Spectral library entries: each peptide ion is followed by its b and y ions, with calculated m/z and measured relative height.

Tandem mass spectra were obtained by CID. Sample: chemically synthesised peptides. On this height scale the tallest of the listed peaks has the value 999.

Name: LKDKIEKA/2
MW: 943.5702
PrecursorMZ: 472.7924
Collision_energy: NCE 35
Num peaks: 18
218.1499 80 y2
230.6419 10 y4^2+
242.1863 100 b2
243.1577 90 b4^2+
347.1925 50 y3
352.2029 30 y6^2+
357.2133 170 b3
364.2211 30 b6^2+
416.2504 330 y7^2+
428.2686 999 b7^2+
460.2766 130 y4
485.3082 50 b4
588.3715 140 y5
598.3923 90 b5
703.3985 649 y6
727.4349 160 b6
831.4935 30 y7
855.5298 20 b7

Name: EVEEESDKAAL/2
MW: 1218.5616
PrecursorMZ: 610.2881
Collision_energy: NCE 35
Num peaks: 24
203.1390 80 y2
229.1183 30 b2
259.1526 30 y5^2+
274.1761 20 y3
358.1609 20 b3
402.2711 50 y4
473.7036 80 b8^2+
487.2035 60 b4
496.2326 40 y9^2+
509.2222 240 b9^2+
517.2980 100 y5
544.7407 999 b10^2+
545.7668 120 y10^2+
604.3301 40 y6
616.2460 100 b5
703.2781 40 b6
733.3727 90 y7
818.3051 40 b7
862.4153 90 y8
946.4000 90 b8
991.4578 120 y9
1017.4371 320 b9
1088.4742 430 b10
1090.5262 20 y10

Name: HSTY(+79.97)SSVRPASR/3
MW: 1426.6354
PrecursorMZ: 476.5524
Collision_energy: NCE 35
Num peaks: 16
175.1190 20 y1
225.0982 80 b2
285.0914 10 b4^2+
293.6746 80 y5^2+
343.2088 60 y6^2+
386.7249 20 y7^2+
421.6577 10 b7^2+
430.2408 280 y4
499.7082 70 b8^2+
551.7557 70 y9^2+
569.1755 30 b4
583.7532 40 b10^2+
586.3420 20 y5
602.2795 589 y10^2+
627.2692 70 b11^2+
645.7955 999 y11^2+